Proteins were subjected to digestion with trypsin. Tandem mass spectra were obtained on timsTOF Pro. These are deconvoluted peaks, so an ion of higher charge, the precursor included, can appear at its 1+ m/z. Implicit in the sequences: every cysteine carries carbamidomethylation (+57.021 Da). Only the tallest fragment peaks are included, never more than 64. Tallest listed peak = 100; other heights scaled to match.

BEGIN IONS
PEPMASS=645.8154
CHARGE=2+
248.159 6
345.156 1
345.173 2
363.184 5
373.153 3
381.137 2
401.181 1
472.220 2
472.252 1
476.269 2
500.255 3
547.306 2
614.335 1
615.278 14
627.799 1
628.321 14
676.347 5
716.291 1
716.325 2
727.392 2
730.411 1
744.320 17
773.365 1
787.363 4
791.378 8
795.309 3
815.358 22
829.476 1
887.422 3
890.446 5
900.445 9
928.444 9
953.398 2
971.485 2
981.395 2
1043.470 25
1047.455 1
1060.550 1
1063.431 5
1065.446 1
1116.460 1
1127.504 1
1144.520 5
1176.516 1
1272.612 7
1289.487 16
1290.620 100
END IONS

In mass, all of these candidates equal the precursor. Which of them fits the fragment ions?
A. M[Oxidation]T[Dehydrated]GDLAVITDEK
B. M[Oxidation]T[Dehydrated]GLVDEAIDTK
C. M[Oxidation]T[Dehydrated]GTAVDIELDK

Answer: B
Count of matched b and y ions: 3 for A, 16 for B and 3 for C.

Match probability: 0.90
Interpreted peaks:
mz,ion
248.159,y2
345.173,y3-H2O
363.184,y3
401.181,b4
476.269,y4
500.255,b5
547.306,y5
615.278,b6
676.347,y6
716.325,a7
744.320,b7
773.365,y7-H2O
787.363,a8
791.378,y7
815.358,b8
890.446,y8
900.445,a9
928.444,b9
1043.470,b10
1060.550,y10
1144.520,b11
1290.620,p